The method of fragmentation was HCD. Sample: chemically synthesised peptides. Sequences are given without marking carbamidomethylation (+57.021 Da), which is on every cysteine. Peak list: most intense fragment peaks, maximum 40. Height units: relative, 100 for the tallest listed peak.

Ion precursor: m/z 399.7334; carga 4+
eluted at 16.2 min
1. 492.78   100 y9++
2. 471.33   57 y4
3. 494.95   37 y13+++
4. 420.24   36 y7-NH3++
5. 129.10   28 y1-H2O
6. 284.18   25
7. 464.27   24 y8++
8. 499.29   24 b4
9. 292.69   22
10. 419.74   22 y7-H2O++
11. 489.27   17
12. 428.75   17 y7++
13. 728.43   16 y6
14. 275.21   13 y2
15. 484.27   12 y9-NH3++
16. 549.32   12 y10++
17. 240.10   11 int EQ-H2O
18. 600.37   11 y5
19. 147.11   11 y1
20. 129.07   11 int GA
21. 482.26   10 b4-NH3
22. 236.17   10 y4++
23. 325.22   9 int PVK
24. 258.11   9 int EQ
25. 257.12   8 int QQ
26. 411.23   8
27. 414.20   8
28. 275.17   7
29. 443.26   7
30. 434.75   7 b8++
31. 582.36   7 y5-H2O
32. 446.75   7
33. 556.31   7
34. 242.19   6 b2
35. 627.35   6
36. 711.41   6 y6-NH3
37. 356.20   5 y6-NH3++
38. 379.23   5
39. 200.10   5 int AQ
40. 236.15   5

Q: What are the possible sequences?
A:
* LKEQLGAQQEPVKK (prob. 0.99)

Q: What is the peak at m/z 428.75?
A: m/z 428.75 is y7++: the last 7 residues (QQEPVKK), charge 2+.

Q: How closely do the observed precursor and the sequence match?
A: The calculated m/z comes out at 399.7333, for an error of +0.1 ppm.

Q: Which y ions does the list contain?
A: y1, y2, y4, y5, y6, y7, y8, y9, y10 and y13.